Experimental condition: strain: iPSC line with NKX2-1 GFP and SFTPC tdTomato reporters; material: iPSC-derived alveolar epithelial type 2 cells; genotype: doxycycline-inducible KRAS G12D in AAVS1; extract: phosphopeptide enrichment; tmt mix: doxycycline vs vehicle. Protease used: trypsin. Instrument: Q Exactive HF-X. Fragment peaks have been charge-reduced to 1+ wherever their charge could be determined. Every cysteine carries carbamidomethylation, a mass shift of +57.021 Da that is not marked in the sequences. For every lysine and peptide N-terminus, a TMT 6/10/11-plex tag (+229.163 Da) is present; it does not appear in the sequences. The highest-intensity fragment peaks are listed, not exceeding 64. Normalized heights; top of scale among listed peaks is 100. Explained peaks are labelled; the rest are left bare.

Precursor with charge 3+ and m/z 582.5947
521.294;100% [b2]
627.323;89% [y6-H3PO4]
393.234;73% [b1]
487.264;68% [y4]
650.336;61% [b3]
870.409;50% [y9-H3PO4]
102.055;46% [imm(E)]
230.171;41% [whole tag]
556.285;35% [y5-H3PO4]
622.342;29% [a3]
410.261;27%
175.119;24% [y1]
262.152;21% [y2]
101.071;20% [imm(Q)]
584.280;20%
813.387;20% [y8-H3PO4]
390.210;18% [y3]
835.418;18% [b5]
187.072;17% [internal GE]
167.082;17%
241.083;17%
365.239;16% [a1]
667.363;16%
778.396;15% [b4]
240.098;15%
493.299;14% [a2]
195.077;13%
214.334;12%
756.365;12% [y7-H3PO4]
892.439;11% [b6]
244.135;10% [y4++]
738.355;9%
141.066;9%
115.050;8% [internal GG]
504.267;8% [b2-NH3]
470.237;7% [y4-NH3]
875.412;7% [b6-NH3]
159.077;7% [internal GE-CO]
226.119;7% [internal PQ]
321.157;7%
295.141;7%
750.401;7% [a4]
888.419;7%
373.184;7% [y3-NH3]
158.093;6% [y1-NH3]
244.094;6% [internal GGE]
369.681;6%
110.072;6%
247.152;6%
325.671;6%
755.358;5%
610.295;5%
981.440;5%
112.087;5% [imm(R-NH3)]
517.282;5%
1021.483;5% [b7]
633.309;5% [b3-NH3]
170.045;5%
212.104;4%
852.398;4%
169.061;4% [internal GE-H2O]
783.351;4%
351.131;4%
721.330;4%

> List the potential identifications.
  YQEQGGEAS[Phospho]PQSR, near certain